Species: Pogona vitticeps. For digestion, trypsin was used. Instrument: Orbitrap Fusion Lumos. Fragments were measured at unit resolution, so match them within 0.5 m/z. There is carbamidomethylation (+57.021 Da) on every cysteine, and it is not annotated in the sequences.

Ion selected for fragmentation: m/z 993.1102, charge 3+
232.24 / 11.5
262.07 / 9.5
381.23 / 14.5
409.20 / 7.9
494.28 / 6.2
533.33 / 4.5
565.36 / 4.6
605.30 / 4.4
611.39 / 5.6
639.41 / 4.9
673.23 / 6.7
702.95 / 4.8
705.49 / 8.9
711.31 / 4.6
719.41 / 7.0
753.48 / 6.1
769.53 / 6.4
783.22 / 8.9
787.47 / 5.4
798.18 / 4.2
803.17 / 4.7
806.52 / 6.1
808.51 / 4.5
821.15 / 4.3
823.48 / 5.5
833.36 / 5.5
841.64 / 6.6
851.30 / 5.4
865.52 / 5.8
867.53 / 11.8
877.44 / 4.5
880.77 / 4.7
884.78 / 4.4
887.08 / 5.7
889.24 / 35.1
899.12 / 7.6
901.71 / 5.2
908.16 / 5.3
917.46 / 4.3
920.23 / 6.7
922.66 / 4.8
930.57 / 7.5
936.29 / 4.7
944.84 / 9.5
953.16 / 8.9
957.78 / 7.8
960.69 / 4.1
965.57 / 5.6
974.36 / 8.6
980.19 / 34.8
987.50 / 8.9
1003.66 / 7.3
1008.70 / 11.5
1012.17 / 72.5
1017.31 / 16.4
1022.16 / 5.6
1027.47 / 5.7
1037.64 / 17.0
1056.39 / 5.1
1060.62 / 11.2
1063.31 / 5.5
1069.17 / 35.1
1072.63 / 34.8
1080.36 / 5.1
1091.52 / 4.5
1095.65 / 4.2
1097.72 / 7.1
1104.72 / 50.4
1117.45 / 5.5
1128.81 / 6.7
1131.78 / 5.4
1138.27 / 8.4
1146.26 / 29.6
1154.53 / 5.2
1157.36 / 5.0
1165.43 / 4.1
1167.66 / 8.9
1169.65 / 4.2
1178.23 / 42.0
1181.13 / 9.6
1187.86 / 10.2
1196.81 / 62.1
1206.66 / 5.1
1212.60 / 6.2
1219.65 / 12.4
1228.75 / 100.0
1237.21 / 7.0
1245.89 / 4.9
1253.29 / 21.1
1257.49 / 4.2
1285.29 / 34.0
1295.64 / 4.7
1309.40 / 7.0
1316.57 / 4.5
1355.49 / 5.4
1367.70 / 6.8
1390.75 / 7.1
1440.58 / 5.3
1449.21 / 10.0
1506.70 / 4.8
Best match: GFGFITFANPENASDAMRAM(+15.99)NGESVDGR
Match confidence: 0.80
Lower-ranked matches: GFGFITFANPENASDAM(+15.99)RAMNGESVDGR 0.20
Source protein: RNA-binding protein 3 (LOC110081131, A0A6J0TXJ0)
Position in protein: 48-75
Taxon: Pogona vitticeps
Ions assigned (best match): 232.24: y2; 833.36: y8; 980.19: y9; 705.49: y13^2; 1012.17: y19^2; 1069.17: y20^2; 1104.72: y21^2; 1178.23: y22^2; 1228.75: y23^2; 1285.29: y24^2; 974.36: y27^3; 262.07: b3; 409.20: b4; 1295.64: b12; 1072.63: b20^2; 1219.65: y23-H2O^2; 381.23: a4